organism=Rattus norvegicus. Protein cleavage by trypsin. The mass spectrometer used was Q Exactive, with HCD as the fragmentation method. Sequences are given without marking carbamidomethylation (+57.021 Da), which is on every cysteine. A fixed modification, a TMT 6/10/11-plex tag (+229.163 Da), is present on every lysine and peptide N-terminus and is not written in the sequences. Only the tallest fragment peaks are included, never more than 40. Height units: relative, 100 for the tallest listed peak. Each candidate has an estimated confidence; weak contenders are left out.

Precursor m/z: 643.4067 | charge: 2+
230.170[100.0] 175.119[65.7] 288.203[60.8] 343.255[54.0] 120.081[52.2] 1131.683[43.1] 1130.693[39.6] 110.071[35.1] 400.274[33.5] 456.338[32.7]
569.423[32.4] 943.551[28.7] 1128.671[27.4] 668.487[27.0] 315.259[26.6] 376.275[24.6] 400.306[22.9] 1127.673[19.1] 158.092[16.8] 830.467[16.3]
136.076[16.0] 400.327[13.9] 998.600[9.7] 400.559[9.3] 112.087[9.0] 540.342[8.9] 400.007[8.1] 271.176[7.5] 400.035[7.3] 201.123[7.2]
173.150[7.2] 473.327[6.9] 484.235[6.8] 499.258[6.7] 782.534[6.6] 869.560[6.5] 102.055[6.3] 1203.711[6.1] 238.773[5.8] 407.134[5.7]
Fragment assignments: {"imm. E": 102.055, "imm. R-17": 112.087, "y1-17": 158.092, "y1": 175.119, "intact tag": 230.170, "y2-17": 271.176, "y2": 288.203, "a1": 315.259, "b1": 343.255, "b2": 456.338, "b3": 569.423, "b4": 668.487, "b5": 782.534, "y7": 830.467, "b6": 869.560, "y8": 943.551, "b7": 998.600}
Assignment: LLLVNSELR - secure, 99%
Modifications: only the fixed ones
Theoretical neutral mass: 1284.7968 Da
Precursor error: +1.6 ppm
Share of listed intensity explained: 55%
Cleavages seen: 8 of 8
Protein match: Rab interacting lysosomal protein (Rilp, A0ABK0LMG0)
Protein positions: 147-155